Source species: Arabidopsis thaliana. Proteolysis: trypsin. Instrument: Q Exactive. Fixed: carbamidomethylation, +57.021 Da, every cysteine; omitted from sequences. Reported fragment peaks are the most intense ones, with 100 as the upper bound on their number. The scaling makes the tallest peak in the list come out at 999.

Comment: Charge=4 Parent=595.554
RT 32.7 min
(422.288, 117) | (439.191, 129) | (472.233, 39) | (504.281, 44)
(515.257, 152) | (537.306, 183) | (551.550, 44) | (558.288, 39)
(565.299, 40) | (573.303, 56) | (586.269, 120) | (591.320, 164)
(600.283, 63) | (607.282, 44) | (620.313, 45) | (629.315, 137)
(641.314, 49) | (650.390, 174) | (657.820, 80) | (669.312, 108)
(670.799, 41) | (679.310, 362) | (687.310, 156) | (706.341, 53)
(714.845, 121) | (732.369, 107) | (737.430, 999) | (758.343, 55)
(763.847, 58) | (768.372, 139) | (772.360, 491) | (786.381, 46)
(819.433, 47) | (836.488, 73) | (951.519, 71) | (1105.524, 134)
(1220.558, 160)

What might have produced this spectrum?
{"SVHDFTVKDIDGNDVSLDKFK": 0.99}

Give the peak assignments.
537.306 -> y4, 650.390 -> y5, 737.430 -> y6, 836.488 -> y7, 951.519 -> y8, 439.191 -> b4, 586.269 -> b5, 687.310 -> b6, 786.381 -> b7, 515.257 -> b9²⁺, 629.315 -> b11²⁺, 657.820 -> b12²⁺, 714.845 -> b13²⁺, 772.360 -> b14²⁺, 669.312 -> b6-H2O, 768.372 -> b7-H2O, 620.313 -> b11-H2O²⁺, 706.341 -> b13-NH3²⁺, 763.847 -> b14-NH3²⁺, 504.281 -> int(LDKF)

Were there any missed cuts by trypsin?
The peptide has 2, after K8 and K19.

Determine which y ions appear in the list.
y4, y5, y6, y7 and y8.